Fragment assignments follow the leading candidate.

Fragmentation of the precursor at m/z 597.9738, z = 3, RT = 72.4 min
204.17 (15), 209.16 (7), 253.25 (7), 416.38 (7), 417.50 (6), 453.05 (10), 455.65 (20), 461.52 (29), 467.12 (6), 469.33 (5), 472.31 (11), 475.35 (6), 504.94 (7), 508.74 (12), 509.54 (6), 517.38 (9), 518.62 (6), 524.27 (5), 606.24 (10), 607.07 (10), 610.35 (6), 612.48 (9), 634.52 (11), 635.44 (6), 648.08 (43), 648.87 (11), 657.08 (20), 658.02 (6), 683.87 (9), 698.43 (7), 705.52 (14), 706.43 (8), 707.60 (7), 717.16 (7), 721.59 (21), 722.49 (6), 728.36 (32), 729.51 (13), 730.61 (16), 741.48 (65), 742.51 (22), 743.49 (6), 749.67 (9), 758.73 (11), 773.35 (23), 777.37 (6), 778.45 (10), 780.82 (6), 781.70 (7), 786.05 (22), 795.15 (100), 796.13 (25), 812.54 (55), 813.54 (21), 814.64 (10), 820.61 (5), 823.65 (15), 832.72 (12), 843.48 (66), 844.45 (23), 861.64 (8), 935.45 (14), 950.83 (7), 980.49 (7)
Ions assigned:
204.17: y2
728.36: y6
843.48: y7
980.49: y8
612.48: b5
741.48: b6
812.54: b7
475.35: b8²⁺
606.24: b10²⁺
657.08: b11²⁺
730.61: b12²⁺
795.15: b13²⁺
823.65: b14²⁺
517.38: y9-H2O²⁺
253.25: b2-NH3
721.59: b12-H2O²⁺
786.05: b13-H2O²⁺
729.51: y6 iso1
742.51: b6 iso1
813.54: b7 iso1
844.45: y7 iso1
Possible sequences:
* IRQTIEAHDFTFEGK: 99%
Mods: none | Elemental formula: C80H122N22O25 | Monoisotopic mass: 1790.8951 Da | Intensity explained: 55% | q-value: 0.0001 | Residues the ladder does not order: I1-I5

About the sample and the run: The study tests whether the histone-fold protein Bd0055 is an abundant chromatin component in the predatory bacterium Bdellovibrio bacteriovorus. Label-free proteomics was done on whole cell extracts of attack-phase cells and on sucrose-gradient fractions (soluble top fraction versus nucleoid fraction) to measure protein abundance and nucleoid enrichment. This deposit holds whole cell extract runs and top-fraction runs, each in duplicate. Conditions of this sample: organism: Bdellovibrio bacteriovorus; material: cells; extract: sucrose gradient top fraction (soluble cytosolic proteins); method: LTQ Orbitrap Velos, CID, 120 min stepped gradient. Protease: trypsin. Fragmentation by CID. Fragment tolerance: 0.5 m/z.